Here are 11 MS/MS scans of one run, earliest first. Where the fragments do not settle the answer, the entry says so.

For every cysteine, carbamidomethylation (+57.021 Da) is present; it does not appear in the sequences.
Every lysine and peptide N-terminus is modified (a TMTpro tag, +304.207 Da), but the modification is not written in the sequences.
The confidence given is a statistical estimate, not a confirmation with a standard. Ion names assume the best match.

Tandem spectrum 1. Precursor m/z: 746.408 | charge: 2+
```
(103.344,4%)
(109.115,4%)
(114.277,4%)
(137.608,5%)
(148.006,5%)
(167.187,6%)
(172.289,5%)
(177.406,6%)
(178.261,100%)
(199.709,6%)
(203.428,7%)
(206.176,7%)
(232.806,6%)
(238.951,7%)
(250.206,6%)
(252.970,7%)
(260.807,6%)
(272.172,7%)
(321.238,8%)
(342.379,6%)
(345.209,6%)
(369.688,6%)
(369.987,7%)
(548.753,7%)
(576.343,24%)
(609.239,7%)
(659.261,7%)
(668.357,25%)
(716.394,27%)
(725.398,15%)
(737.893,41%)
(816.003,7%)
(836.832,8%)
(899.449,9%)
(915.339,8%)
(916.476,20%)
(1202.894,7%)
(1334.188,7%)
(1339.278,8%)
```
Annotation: 272.172 = y2, 576.343 = b2, 737.893 = parent-NH3²⁺, 899.449 = y7-NH3, 916.476 = y7
Sequence: RDPNNYRPR (confidence 35%)

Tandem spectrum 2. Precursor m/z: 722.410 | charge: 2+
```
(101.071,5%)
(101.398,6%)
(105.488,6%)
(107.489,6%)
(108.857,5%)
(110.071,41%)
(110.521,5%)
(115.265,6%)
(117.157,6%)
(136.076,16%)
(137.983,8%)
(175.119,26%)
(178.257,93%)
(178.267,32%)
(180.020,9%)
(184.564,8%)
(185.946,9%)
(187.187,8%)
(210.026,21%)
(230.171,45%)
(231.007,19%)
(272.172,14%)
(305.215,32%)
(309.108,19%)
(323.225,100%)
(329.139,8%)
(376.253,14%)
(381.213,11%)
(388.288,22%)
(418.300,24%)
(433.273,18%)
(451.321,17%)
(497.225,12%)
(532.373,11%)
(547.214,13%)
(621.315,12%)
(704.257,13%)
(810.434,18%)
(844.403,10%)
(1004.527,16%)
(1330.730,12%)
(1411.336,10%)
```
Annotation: none
Sequence: unassigned

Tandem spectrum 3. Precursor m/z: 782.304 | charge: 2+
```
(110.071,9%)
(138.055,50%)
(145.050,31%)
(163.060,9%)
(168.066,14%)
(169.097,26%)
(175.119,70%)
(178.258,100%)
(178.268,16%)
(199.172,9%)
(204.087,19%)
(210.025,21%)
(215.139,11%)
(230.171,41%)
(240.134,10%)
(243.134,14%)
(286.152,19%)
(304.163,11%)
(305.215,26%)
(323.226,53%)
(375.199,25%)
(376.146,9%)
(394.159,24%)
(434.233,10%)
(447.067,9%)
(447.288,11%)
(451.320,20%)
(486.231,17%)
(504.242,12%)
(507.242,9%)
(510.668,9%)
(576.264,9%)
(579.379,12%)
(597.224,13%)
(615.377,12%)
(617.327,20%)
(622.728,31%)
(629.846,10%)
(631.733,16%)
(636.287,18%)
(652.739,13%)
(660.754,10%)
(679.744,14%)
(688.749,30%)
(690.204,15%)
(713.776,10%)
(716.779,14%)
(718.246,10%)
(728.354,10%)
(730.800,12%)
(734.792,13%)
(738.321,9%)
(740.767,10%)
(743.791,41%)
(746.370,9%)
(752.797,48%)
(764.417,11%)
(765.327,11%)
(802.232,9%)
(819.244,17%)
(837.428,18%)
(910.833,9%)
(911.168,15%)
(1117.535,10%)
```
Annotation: none
Sequence: unassigned

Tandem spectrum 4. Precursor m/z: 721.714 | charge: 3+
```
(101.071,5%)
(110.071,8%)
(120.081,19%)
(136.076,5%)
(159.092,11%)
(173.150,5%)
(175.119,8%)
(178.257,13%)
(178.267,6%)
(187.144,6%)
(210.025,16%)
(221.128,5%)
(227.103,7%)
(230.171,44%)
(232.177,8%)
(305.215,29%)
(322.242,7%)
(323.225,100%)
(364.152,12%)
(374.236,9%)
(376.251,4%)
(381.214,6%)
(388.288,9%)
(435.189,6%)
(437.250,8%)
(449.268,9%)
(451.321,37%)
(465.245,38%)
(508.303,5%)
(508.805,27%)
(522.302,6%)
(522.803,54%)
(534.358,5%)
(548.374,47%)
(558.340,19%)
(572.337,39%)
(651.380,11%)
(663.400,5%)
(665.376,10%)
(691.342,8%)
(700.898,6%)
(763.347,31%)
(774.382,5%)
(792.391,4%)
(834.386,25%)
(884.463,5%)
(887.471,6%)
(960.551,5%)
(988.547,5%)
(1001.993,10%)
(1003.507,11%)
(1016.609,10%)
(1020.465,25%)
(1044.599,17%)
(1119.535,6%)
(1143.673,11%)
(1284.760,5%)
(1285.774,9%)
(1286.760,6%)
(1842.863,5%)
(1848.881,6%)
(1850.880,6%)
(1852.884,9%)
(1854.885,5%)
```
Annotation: none
Sequence: no reliable match

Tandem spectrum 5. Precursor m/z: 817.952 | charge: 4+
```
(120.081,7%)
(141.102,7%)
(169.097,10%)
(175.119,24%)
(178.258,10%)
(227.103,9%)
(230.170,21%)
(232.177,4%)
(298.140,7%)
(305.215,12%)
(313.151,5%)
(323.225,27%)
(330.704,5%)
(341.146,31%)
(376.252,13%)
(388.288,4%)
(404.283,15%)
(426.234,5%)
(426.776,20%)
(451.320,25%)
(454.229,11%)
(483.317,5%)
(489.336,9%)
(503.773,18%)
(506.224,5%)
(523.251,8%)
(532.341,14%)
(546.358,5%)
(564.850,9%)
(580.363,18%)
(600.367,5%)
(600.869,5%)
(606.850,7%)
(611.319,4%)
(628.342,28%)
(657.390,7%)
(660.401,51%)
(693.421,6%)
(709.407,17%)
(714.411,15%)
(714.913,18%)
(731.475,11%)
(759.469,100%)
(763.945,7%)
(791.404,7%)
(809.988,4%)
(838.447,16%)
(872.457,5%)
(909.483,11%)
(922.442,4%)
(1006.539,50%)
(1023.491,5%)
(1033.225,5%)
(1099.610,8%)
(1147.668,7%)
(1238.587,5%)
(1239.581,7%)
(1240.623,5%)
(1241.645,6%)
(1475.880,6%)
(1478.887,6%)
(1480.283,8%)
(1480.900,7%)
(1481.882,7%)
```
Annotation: none
Sequence: unknown
Seems to contain ions of: VQQVPENISFPAEEEK/3 at m/z 818.11, with 451.320 = y1, 532.341 = b2, 580.363 = y2, 660.401 = b3, 709.407 = y3, 759.469 = b4, 838.447 = y4, 909.483 = y5, 1006.539 = y6, 1099.610 = b7

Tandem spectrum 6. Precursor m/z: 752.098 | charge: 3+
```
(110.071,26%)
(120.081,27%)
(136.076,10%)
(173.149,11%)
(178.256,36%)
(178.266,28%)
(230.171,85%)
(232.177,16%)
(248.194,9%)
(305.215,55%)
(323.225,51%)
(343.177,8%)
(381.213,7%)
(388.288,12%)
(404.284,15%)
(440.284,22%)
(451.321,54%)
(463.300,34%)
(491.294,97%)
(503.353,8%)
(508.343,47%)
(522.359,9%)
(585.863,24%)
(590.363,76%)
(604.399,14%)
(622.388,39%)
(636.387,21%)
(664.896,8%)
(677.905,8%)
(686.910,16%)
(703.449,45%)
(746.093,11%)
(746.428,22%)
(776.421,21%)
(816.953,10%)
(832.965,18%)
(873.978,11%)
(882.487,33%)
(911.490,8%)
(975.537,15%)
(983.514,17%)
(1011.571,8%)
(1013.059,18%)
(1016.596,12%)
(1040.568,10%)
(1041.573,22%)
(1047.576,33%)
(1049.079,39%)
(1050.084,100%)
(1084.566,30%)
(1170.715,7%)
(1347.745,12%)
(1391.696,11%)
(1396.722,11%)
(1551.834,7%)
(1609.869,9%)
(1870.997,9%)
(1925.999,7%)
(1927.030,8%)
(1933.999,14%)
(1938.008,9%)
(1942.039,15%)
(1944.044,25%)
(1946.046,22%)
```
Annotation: 110.071 = immonium H, 305.215 = whole tag, 451.321 = y1, 463.300 = a1, 491.294 = b1, 590.363 = b2, 703.449 = b3, 746.093 = parent-H2O³⁺, 746.428 = parent-NH3³⁺, 776.421 = y10²⁺, 832.965 = y11²⁺, 873.978 = y12-NH3²⁺, 1551.834 = y10, 1609.869 = b10
Sequence: WVLEHRNQLEGHK (confidence 45%)

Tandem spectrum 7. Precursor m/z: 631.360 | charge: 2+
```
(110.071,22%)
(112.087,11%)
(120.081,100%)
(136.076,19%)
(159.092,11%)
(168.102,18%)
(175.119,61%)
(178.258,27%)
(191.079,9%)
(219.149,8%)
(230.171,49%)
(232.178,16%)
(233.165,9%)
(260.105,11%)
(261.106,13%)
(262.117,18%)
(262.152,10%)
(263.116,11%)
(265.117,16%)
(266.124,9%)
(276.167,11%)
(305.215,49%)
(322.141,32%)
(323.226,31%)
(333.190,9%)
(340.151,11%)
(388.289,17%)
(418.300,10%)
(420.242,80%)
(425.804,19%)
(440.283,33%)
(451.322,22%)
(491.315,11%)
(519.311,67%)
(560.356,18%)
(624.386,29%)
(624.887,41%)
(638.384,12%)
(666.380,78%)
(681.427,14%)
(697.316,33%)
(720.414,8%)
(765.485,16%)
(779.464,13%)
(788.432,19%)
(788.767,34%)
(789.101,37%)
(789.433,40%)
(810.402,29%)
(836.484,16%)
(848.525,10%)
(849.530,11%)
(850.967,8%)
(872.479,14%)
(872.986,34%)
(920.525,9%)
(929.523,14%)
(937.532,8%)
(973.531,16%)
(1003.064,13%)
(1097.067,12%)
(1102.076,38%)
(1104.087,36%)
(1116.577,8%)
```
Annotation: none
Sequence: no confident match

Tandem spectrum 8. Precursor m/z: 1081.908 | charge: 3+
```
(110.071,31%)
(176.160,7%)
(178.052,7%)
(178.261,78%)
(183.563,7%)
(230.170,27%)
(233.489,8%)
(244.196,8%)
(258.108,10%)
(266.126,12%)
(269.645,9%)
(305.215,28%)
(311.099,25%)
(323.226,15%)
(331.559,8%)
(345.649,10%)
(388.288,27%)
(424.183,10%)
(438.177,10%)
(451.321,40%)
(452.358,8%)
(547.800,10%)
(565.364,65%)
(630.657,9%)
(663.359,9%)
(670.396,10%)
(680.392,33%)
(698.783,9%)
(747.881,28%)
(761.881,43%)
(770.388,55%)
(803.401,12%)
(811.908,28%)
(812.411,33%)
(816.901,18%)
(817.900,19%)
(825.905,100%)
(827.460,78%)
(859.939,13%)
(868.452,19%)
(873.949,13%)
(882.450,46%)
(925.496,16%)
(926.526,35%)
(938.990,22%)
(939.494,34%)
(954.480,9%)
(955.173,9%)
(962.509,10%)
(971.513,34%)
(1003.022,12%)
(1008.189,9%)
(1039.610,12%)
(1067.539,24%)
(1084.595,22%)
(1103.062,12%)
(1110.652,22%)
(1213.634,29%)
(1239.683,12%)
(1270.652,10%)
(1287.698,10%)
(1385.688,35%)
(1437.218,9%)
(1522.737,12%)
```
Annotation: none
Sequence: no confident match

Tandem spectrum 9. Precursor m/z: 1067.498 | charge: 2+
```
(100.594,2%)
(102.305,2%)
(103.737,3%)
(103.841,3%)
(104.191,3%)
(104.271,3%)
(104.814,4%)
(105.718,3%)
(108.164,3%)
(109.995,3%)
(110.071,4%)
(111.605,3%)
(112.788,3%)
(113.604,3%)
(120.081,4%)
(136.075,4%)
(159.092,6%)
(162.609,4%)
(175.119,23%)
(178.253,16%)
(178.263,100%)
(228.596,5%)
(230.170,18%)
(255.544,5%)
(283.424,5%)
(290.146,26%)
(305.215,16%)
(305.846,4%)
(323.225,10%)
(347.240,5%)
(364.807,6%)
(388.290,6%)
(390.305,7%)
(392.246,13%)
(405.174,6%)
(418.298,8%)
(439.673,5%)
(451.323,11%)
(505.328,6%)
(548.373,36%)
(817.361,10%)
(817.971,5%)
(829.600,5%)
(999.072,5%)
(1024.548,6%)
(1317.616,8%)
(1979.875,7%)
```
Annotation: none
Sequence: no peptide assigned

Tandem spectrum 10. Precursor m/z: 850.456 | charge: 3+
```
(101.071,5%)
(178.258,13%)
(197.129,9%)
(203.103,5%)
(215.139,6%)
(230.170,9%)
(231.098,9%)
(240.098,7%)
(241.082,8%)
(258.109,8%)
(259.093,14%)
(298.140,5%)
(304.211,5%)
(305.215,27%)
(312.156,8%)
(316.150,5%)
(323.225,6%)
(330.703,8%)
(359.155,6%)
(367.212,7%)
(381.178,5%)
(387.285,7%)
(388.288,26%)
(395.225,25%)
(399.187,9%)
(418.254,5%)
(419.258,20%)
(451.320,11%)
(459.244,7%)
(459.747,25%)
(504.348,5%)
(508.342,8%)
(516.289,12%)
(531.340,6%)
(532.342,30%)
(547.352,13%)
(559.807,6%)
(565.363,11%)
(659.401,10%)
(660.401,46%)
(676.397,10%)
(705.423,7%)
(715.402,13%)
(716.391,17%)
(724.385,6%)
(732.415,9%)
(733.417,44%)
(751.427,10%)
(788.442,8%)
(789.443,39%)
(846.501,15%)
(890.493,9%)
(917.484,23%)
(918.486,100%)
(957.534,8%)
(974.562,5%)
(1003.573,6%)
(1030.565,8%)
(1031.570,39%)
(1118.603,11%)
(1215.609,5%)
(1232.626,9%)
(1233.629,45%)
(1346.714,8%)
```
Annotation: none
Sequence: unknown

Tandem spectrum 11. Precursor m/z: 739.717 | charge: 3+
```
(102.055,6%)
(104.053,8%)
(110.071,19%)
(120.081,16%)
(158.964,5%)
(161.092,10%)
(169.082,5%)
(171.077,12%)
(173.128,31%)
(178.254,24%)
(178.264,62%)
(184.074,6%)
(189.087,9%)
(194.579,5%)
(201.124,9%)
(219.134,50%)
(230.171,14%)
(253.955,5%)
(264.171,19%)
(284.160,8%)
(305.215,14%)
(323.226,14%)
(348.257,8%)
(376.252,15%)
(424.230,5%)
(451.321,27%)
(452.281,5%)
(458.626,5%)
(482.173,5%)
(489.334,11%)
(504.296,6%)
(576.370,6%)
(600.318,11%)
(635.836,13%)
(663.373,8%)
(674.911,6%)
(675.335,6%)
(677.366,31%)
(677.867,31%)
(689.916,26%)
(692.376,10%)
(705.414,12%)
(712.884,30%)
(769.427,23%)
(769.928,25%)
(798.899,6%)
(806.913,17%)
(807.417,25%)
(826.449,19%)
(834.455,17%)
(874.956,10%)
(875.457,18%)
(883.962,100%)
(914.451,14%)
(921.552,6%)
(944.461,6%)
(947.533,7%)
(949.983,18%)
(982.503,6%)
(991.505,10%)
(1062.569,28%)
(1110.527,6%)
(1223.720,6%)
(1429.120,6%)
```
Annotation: none
Sequence: unknown

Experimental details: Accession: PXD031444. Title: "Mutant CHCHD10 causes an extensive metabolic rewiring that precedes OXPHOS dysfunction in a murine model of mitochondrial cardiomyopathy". Sample origin: Mus musculus. Recorded for this sample: material: heart. The enzyme used for digestion was trypsin. Setup: Orbitrap Fusion Lumos, HCD.